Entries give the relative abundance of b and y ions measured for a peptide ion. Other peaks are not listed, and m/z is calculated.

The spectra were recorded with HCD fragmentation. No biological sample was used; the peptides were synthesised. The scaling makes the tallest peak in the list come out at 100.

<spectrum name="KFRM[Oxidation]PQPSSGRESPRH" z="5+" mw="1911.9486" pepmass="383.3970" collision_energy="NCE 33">
<mz_values>156.077 205.119 216.640 248.635 261.140 290.157 309.158 312.178 330.173 338.684 370.520 391.207 402.713 409.231 419.718 463.234 496.263 506.750 555.276 619.305 625.305</mz_values>
<intensity_values>38 2 2 3 1 5 5 4 4 18 30 2 9 8 11 55 6 85 100 2 4</intensity_values>
<ion>"y1" "y3²⁺" "b3²⁺" "y4²⁺" "y6³⁺" "b4²⁺" "y8³⁺" "y2" "b8³⁺" "b5²⁺" "y10³⁺" "y6²⁺" "b6²⁺" "y3" "y7²⁺" "y8²⁺" "y4" "y9²⁺" "y10²⁺" "y11²⁺" "y5"</ion>
</spectrum>

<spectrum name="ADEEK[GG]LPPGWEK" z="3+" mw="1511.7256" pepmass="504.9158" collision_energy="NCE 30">
<mz_values>147.113 187.071 276.155 308.658 316.114 344.151 357.184 400.693 445.157 462.235 519.256 599.317 616.309 687.294 713.362 800.378 826.446</mz_values>
<intensity_values>5 16 3 8 6 2 79 1 9 4 11 2 91 21 100 30 4</intensity_values>
<ion>"y1" "b2" "y2" "y5²⁺" "b3" "b5²⁺" "y6²⁺" "b6²⁺" "b4" "y3" "y4" "y9²⁺" "y5" "b5" "y6" "b6" "y7"</ion>
</spectrum>

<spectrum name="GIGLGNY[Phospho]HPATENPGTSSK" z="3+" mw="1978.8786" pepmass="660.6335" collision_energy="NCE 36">
<mz_values>147.113 171.113 228.134 234.145 288.653 321.177 341.218 422.225 479.246 495.216 544.765 576.299 613.294 690.342 734.809 791.830 819.384 820.341 876.883 892.371 905.394 920.432 991.469 1088.522 1225.581</mz_values>
<intensity_values>10 63 64 20 4 27 1 13 8 1 8 100 8 25 8 8 11 81 7 1 33 21 14 99 7</intensity_values>
<ion>"y1" "b2" "b3" "y2" "y6²⁺" "y3" "b4" "y4" "y5" "b9²⁺" "y11²⁺" "y6" "y12²⁺" "y7" "y13²⁺" "y14²⁺" "y8" "y15²⁺" "y16²⁺" "b8" "y17²⁺" "y9" "y10" "y11" "y12"</ion>
</spectrum>

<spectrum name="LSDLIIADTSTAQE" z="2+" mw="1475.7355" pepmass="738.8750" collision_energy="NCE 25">
<mz_values>148.060 201.123 276.119 316.150 347.156 429.234 448.204 535.236 542.318 636.284 655.403 726.440 751.310 822.348 841.467 935.432 942.514 1029.546 1048.516 1130.594 1201.631 1329.690</mz_values>
<intensity_values>33 7 51 37 17 81 10 13 100 17 40 18 17 42 8 34 11 3 4 3 4 3</intensity_values>
<ion>"y1" "b2" "y2" "b3" "y3" "b4" "y4" "y5" "b5" "y6" "b6" "b7" "y7" "y8" "b8" "y9" "b9" "b10" "y10" "b11" "b12" "b13"</ion>
</spectrum>

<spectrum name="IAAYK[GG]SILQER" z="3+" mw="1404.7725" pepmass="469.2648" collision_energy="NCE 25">
<mz_values>175.119 185.128 256.166 273.156 304.162 329.698 331.187 374.703 419.229 431.245 432.220 494.283 545.304 575.814 611.333 616.338 646.852 658.388 661.367 745.420 748.399 861.483 987.558</mz_values>
<intensity_values>7 47 10 9 12 2 2 1 3 3 50 35 100 44 68 1 61 18 3 53 11 9 9</intensity_values>
<ion>"y1" "b2" "b3" "y4²⁺" "y2" "y5²⁺" "b5²⁺" "b6²⁺" "b4" "b7²⁺" "y3" "y7²⁺" "y4" "y8²⁺" "y9²⁺" "b10²⁺" "y10²⁺" "y5" "b5" "y6" "b6" "b7" "y7"</ion>
</spectrum>

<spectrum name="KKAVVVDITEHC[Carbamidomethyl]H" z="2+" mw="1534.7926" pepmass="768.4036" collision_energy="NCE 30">
<mz_values>156.077 257.197 316.107 328.234 427.303 453.166 526.371 625.440 683.257 704.356 796.341 911.368 1010.436 1083.641 1109.504 1208.573 1279.610</mz_values>
<intensity_values>100 17 15 8 6 9 7 9 9 16 8 13 17 7 19 9 14</intensity_values>
<ion>"y1" "b2" "y2" "b3" "b4" "y3" "b5" "b6" "y5" "y12²⁺" "y6" "y7" "y8" "b10" "y9" "y10" "y11"</ion>
</spectrum>

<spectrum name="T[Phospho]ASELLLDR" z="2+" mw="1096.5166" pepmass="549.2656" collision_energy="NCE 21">
<mz_values>175.119 253.058 290.146 340.090 403.230 469.133 516.314 582.217 629.398 695.301 758.441 845.473 916.510</mz_values>
<intensity_values>20 44 36 15 76 14 100 16 79 8 80 93 8</intensity_values>
<ion>"y1" "b2" "y2" "b3" "y3" "b4" "y4" "b5" "y5" "b6" "y6" "y7" "y8"</ion>
</spectrum>

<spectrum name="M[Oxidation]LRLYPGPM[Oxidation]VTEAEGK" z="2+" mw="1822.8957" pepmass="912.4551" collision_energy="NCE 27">
<mz_values>147.113 204.134 333.177 404.214 533.257 546.272 595.807 634.304 693.375 710.852 733.373 746.370 810.892 847.449 1034.482 1091.538 1131.535 1190.606 1291.654 1420.696 1491.733 1620.776</mz_values>
<intensity_values>34 71 37 42 16 19 14 32 100 22 14 14 10 26 11 17 69 27 18 25 21 36</intensity_values>
<ion>"y1" "y2" "y3" "y4" "y5" "b9²⁺" "b10²⁺" "y6" "b5" "b12²⁺" "y7" "b13²⁺" "b14²⁺" "b7" "y10" "b9" "y11" "b10" "b11" "b12" "b13" "b14"</ion>
</spectrum>

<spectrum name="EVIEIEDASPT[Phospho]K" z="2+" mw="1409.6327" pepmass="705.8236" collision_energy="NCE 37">
<mz_values>147.113 229.118 342.202 425.180 512.212 698.276 827.318 940.402</mz_values>
<intensity_values>41 100 18 30 26 29 29 39</intensity_values>
<ion>"y1" "b2" "b3" "y3" "y4" "y6" "y7" "y8"</ion>
</spectrum>

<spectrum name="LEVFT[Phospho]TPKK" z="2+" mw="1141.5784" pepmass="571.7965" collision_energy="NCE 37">
<mz_values>147.113 243.134 275.208 342.202 372.261 450.733 473.308 801.391 900.459 1029.502</mz_values>
<intensity_values>9 100 6 8 54 1 16 3 7 1</intensity_values>
<ion>"y1" "b2" "y2" "b3" "y3" "y7²⁺" "y4" "y6" "y7" "y8"</ion>
</spectrum>